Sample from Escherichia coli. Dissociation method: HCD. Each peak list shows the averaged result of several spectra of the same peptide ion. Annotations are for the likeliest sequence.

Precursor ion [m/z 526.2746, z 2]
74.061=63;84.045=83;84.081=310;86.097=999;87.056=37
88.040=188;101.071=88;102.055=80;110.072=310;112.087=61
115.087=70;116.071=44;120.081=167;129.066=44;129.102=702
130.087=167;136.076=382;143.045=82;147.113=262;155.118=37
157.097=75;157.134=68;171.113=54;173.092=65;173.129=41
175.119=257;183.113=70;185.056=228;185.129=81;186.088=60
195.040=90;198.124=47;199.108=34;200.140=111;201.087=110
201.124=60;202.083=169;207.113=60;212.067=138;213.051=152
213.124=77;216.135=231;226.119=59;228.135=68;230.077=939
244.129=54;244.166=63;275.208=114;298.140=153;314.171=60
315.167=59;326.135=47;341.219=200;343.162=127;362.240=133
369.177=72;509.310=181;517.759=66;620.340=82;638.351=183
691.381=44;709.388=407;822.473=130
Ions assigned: 84.05 is imm. E-H2O | 84.08 is imm. K-NH3 | 86.10 is imm. L/I | 87.06 is imm. N | 88.04 is a1 | 102.06 is imm. E | 120.08 is imm. F | 129.10 is y1-H2O | 130.09 is y1-NH3 | 147.11 is y1 | 157.13 is internal-LA-CO | 173.09 is internal-AE-CO | 185.13 is internal-LA | 198.12 is internal-SK-H2O | 200.14 is internal-NL-CO | 201.09 is internal-AE | 202.08 is a2 | 212.07 is b2-H2O | 213.05 is b2-NH3 | 216.14 is internal-SK | 228.14 is internal-NL | 230.08 is b2 | 275.21 is y2 | 314.17 is internal-LAE | 315.17 is a3 | 326.14 is b3-NH3 | 343.16 is b3 | 362.24 is y3 | 509.31 is y4 | 517.76 is p-NH3++ | 620.34 is y5-H2O | 638.35 is y5 | 691.38 is y6-H2O | 709.39 is y6 | 822.47 is y7
Putative peptide: DNLAEFSKK (almost certain)
Calculated monoisotopic mass: 1050.5346 Da
Cleavages seen: 7 of 8
Taxon: Escherichia coli